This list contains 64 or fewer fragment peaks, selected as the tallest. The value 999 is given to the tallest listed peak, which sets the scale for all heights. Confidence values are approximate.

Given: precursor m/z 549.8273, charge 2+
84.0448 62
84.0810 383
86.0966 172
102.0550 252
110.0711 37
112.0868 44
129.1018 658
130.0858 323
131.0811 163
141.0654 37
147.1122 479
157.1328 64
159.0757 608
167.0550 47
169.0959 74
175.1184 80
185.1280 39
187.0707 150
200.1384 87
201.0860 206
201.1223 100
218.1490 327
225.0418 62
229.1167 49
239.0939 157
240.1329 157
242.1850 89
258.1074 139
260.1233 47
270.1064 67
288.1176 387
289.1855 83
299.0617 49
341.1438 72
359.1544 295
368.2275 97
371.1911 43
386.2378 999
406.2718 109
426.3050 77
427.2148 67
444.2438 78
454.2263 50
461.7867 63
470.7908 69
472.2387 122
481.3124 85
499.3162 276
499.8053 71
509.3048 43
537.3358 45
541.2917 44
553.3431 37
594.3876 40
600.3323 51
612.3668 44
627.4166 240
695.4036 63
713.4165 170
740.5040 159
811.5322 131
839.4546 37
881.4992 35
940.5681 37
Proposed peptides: {"TGEALKIPAAK": "very strong"}
PTMs: none
Precursor error: -4.0 ppm
Backbone bonds with an ion: 9 of 10
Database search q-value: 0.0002
Protein match: HU, DNA-binding transcriptional regulator, beta subunit (hupB, A0A0K2G735)
Location: 65-75
Taxon: Nitrospira moscoviensis
Observed mass: 1097.640 Da
Residues the ladder does not order: T1-G2
Explained peaks: 386.2378 [y(4)], 129.1018 [y(1)-H2O], 159.0757 [b(2)], 147.1122 [y(1)], 288.1176 [b(3)], 84.0810 [K-NH3 immonium], 218.1490 [y(2)], 130.0858 [y(1)-NH3], 359.1544 [b(4)], 499.3162 [y(5)], 102.0550 [E immonium], 627.4166 [y(6)], 201.0860 [int EA], 86.0966 [L/I immonium], 713.4165 [b(7)], 131.0811 [a(2)], 740.5040 [y(7)], 240.1329 [int PAA], 187.0707 [int GE], 258.1074 [int GEA], 811.5322 [y(8)], 472.2387 [b(5)], 406.2718 [y(8)(2+)], 201.1223 [y(2)-NH3], 368.2275 [y(4)-H2O], 242.1850 [int LK], 200.1384 [y(2)-H2O], 289.1855 [y(3)], 444.2438 [a(5)], 426.3050 [int ALKI], 169.0959 [int PA], 341.1438 [b(4)-H2O], 470.7908 [y(9)(2+)], 270.1064 [b(3)-H2O], 157.1328 [int AL-CO], 695.4036 [b(7)-H2O], 461.7867 [y(9)-H2O(2+)], 84.0448 [E-H2O immonium], 600.3323 [b(6)], 454.2263 [b(5)-H2O], 260.1233 [a(3)], 371.1911 [int GEAL], 185.1280 [int AL], 141.0654 [b(2)-H2O], 881.4992 [b(9)]

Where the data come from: Sample organism: Nitrospira moscoviensis. Proteins were cut into peptides with trypsin. The data come from Q Exactive.